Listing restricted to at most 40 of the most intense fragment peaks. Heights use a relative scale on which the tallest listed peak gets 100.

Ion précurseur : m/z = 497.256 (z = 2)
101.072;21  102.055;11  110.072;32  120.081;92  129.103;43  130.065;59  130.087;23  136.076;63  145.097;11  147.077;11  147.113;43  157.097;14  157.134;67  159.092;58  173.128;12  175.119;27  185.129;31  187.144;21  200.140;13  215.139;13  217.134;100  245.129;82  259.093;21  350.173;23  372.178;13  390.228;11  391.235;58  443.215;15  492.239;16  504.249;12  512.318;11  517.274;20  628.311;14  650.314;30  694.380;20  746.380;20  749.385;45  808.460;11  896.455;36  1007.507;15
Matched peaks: immonium F at 120.081; y1-H2O at 129.103; y1-NH3 at 130.087; y1 at 147.113; internal VG at 157.097; a2 at 217.134; b2 at 245.129; y3 at 391.235; y6 at 650.314; y7 at 749.385; y8 at 896.455
Best match: PFVGSDPFK - 0.99
Modified residues: none; Calculated mass: 992.4967 Da; Share of listed intensity explained: 46%; Cleavages seen: 5 of 8; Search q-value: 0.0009; Termini: one end was not made by the enzyme; Stretches of unproven order: G4-D6, P7-F8

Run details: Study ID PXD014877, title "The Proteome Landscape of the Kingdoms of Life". Sample conditions: organism: Gallus gallus; fraction: high-pH fraction 7. The digest was prepared with trypsin. Instrument used: Q Exactive. Fragmentation used: HCD.